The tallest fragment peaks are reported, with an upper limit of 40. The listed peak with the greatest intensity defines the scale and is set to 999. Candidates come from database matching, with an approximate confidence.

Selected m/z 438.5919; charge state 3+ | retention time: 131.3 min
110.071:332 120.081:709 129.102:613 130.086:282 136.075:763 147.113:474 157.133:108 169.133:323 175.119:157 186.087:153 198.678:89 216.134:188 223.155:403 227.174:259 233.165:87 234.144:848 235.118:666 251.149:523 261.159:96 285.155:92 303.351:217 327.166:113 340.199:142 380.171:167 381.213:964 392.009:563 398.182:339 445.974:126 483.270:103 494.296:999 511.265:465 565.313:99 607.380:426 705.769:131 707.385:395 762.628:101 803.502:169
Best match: YPHIPVILFSK, almost certain, 99%
Modified residues: none
Formula: C66H100N14O14
Observed mass: 1312.754 Da
Identified fragments: imm H at 110.071 | imm F at 120.081 | y1-H2O at 129.102 | y1-NH3 at 130.086 | imm Y at 136.075 | y1 at 147.113 | y2-H2O at 216.134 | internal HI-CO at 223.155 | internal IL at 227.174 | internal LF-CO at 233.165 | y2 at 234.144 | internal PH at 235.118 | internal HI at 251.149 | internal LF at 261.159 | b3-H2O at 380.171 | y3 at 381.213 | b3 at 398.182 | a4 at 483.270 | y4 at 494.296 | b4 at 511.265 | y5 at 607.380 | b6 at 707.385 | y7 at 803.502

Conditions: The biological material was derived from Nautilia sp. PV-1. Recorded for this sample: strain: PV-1; material: cells; genome: NZ_CP026530. Protease: trypsin. Instrument = Q Exactive HF.